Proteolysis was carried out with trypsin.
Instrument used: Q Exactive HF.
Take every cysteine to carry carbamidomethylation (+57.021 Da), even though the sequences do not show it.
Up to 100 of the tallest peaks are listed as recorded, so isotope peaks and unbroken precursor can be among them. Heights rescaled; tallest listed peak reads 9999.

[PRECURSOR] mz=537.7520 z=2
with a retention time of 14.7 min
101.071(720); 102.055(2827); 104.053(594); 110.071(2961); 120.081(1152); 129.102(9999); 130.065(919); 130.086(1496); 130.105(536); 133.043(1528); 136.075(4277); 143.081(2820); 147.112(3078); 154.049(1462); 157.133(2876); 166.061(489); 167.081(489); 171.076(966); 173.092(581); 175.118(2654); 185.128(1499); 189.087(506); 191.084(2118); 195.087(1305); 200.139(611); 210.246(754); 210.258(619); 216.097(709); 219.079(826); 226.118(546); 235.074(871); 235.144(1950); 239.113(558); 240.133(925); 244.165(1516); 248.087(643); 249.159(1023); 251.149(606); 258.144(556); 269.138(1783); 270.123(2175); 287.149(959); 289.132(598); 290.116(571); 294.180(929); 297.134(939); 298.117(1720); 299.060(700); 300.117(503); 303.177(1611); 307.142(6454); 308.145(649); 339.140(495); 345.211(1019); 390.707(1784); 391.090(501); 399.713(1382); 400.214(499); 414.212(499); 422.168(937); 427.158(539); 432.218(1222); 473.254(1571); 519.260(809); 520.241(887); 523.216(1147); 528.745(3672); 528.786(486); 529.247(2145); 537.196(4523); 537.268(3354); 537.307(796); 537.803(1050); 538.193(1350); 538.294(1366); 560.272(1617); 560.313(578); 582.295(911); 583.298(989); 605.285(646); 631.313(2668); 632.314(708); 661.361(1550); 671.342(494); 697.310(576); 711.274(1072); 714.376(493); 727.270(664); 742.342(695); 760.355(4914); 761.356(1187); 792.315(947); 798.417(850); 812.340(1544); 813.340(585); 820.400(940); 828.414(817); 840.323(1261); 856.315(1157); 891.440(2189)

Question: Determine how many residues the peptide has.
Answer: Residue count: 8.

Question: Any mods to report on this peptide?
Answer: None to report.

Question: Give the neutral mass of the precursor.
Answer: 1073.489 Da, found by subtracting 1.00728 from the m/z and multiplying the difference by 2.

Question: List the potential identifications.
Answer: QWEAQEQR
Estimated confidence: 99%
Competing matches: n/a

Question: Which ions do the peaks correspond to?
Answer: 101.071 -> a1, 102.055 -> immonium E, 175.118 -> y1, 287.149 -> a2, 297.134 -> b2-H2O, 298.117 -> b2-NH3, 303.177 -> y2, 414.212 -> y3-H2O, 427.158 -> b3-NH3, 432.218 -> y3, 528.745 -> precursor-H2O++, 529.247 -> precursor-H2O++ iso1, 560.272 -> y4, 631.313 -> y5, 632.314 -> y5 iso1, 742.342 -> y6-H2O, 760.355 -> y6, 761.356 -> y6 iso1

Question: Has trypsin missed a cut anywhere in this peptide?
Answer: Zero missed sites.